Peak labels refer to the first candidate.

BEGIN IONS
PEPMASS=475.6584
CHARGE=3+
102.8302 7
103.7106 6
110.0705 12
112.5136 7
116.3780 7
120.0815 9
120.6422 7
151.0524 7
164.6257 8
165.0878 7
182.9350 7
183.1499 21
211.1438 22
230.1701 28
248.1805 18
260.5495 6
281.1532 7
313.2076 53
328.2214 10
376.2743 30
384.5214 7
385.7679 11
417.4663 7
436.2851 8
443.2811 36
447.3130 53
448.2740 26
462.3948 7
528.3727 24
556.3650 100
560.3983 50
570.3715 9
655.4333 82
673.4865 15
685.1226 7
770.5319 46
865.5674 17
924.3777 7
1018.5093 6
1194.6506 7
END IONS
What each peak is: {"b3+": 556.3650, "b4+": 655.4333, "y2+": 447.3130, "y3+": 560.3983, "y5+": 770.5319, "b2+": 443.2811, "y1+": 376.2743, "tag ion": 230.1701, "a3+": 528.3727, "PI internal": 211.1438, "PI-CO internal": 183.1499, "b6+": 865.5674, "y4+": 673.4865, "y5++": 385.7679}
Possible sequences:
- (+229.16)-VNIVPILAK(+229.16) (confidence 0.50)
- (+229.16)-VNIVPLIAK(+229.16) (confidence 0.50)

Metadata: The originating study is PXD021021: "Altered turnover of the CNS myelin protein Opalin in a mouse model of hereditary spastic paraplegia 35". The biological source of the sample is Mus musculus. Myelin purified from brain by sucrose gradient; acetone precipitation, DTT reduction, acrylamide alkylation, trypsin digestion, TMTsixplex labelling, OFFGEL fractionation (12 fractions), StageTip desalting; Easy-nLC C18 60 min gradient, Orbitrap Velos HCD top10. Conditions of this sample: material: brain myelin; mixed conditions: wild type and FA2H knockout at 6, 13 and 17 months. Digest: trypsin. The data come from LTQ Orbitrap Velos. Fragment peaks have been charge-reduced to 1+ wherever their charge could be determined.